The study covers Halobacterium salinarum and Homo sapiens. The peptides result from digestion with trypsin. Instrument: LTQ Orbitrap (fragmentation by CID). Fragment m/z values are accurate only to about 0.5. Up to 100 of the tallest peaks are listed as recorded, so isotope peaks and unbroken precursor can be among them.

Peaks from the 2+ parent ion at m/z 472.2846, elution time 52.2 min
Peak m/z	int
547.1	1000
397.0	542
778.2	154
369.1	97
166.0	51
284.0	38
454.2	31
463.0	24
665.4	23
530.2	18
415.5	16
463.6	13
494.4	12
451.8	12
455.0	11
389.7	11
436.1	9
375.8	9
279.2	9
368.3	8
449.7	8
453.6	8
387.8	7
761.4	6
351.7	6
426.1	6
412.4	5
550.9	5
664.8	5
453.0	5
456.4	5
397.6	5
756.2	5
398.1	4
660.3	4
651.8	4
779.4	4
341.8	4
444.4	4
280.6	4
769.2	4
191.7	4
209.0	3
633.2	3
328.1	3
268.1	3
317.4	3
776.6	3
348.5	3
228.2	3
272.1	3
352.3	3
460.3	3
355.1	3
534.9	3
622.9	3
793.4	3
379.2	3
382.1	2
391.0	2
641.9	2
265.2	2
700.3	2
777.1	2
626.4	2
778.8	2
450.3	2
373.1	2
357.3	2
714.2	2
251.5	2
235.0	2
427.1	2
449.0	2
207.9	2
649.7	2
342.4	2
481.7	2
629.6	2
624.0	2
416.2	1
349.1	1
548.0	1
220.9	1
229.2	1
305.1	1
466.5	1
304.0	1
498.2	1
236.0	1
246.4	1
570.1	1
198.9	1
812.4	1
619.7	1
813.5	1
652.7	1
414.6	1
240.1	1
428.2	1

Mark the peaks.
166.0 y1
284.0 b3
369.1 a4
397.0 b4
463.0 precursor-18^2
547.1 y5
548.0 y5+i
665.4 b7
778.2 b8

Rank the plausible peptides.
1. LGILPGNIF (0.99)

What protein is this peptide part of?
Succinate--CoA ligase [ADP-forming] subunit alpha (sucD, Q9HPP0, Halobacterium salinarum), residues 135 to 143.

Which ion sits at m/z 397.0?
The annotation at m/z 397.0 is b4, which stands for the first 4 residues (LGIL), charge 1+.